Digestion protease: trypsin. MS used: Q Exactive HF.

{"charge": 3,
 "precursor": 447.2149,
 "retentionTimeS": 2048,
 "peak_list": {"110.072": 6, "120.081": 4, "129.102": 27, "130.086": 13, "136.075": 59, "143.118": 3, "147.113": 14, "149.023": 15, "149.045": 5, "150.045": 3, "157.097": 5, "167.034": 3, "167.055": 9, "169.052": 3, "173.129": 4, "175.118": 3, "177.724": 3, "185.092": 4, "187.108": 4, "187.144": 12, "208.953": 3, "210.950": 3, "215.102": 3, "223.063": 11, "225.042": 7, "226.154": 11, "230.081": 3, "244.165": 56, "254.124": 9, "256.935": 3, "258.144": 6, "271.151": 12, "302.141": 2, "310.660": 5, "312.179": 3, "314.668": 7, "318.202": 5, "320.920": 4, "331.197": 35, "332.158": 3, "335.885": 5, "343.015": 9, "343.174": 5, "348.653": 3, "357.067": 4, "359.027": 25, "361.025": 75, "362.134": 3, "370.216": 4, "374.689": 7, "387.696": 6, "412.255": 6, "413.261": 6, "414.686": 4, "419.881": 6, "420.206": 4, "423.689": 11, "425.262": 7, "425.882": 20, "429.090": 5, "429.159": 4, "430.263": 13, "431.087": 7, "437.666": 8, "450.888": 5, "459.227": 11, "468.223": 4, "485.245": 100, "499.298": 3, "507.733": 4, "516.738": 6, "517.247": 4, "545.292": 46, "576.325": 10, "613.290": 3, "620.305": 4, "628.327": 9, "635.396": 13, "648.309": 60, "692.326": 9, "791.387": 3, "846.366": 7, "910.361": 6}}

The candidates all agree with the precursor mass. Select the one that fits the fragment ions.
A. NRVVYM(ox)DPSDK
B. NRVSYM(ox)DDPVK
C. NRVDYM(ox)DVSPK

Choice C (NRVDYM(ox)DVSPK). Matched fragment ions of the b and y series: 4 for A, 6 for B and 11 for C.

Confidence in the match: 99%
Fragment matches:
129.102,y1-H2O
130.086,y1-NH3
136.075,immonium Y
147.113,y1
157.097,y3-H2O^2
185.092,internal SP
187.108,internal VS
215.102,internal VD
226.154,y2-H2O
244.165,y2
254.124,b2-NH3
271.151,b2
331.197,y3
370.216,b3
412.255,y4-H2O
425.882,prec-CH4SO^3
430.263,y4
468.223,b4-NH3
485.245,b4
545.292,y5
613.290,y10^2
628.327,y6-CH4SO
648.309,b5
692.326,y6
791.387,y7-CH4SO
846.366,b7-CH4SO